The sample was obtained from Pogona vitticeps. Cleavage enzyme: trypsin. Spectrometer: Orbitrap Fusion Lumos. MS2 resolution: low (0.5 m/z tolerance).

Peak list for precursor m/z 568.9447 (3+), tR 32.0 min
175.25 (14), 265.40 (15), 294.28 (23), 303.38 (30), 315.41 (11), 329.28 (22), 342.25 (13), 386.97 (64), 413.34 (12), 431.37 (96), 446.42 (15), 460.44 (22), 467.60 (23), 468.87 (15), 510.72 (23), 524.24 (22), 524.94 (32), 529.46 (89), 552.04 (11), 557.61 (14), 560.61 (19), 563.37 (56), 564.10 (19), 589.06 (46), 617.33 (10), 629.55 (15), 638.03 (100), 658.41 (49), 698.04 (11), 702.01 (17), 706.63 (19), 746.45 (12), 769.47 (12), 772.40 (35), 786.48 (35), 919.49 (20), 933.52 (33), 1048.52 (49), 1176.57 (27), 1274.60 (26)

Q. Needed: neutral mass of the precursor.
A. Subtract 1.00728 from the m/z and multiply the result by 3: 1703.812 Da.

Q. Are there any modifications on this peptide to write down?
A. No, there is none to report.

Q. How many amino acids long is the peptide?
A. It contains 13 residues.

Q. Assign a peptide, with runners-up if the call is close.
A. RHHPEDFQEPEKR - very strong

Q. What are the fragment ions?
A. 175.25 [y1], 303.38 [y2], 529.46 [y4], 265.40 [y4(2+)], 658.41 [y5], 786.48 [y6], 933.52 [y7], 467.60 [y7(2+)], 1048.52 [y8], 524.94 [y8(2+)], 1274.60 [y10], 638.03 [y10(2+)], 706.63 [y11(2+)], 294.28 [b2], 431.37 [b3], 329.28 [b5(2+)], 772.40 [b6], 386.97 [b6(2+)], 919.49 [b7], 460.44 [b7(2+)], 524.24 [b8(2+)], 1176.57 [b9], 589.06 [b9(2+)], 702.01 [b11(2+)], 769.47 [y6-NH3], 413.34 [b3-H2O], 563.37 [precursor-H2O(3+)]

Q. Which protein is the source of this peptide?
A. NADH dehydrogenase [ubiquinone] 1 subunit C2 (NDUFC2, A0A6J0V4Y8), residues 88 to 100.